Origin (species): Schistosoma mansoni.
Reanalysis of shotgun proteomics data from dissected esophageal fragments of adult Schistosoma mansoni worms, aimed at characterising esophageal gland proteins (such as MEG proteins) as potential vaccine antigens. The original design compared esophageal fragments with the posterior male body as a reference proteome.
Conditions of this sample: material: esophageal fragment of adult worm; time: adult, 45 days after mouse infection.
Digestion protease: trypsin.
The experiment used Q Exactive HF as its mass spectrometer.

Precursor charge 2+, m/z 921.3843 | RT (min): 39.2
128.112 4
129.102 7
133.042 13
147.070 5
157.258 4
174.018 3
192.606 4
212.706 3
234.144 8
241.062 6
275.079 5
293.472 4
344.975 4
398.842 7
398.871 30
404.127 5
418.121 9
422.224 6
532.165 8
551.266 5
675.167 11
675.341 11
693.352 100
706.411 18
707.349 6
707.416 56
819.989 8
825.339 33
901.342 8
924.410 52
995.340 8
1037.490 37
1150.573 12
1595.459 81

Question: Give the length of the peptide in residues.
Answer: Peptide length = 15 residues.

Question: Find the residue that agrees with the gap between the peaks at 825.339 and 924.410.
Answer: The separation is 99.071, consistent with valine (V) at residue mass 99.068.

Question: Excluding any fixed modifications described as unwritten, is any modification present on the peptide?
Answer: Yes. On the peptide: carbamidomethylation on C1, carbamidomethylation on C3, carbamidomethylation on C5 and carbamidomethylation on C9.

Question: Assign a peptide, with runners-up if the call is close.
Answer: C[+57.0215]PC[+57.0215]NC[+57.0215]LLVC[+57.0215]NESTSK, very strong, 99%

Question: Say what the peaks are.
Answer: {"129.102": "y1-H2O", "133.042": "a1", "234.144": "y2", "418.121": "b3", "422.224": "y4", "532.165": "b4", "551.266": "y5", "675.167": "b5-NH3", "825.339": "y7", "901.342": "b7-NH3", "924.410": "y8", "1037.490": "y9", "1150.573": "y10"}

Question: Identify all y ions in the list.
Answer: y2, y4, y5, y7, y8, y9 and y10.

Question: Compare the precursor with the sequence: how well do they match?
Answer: Theoretical m/z = 921.3861, thus error = -1.9 ppm.

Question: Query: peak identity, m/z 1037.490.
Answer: The ion y9 accounts for m/z 1037.490: the last 9 residues (LVCNESTSK), charge 1+.

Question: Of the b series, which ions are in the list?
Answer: b3 and b4.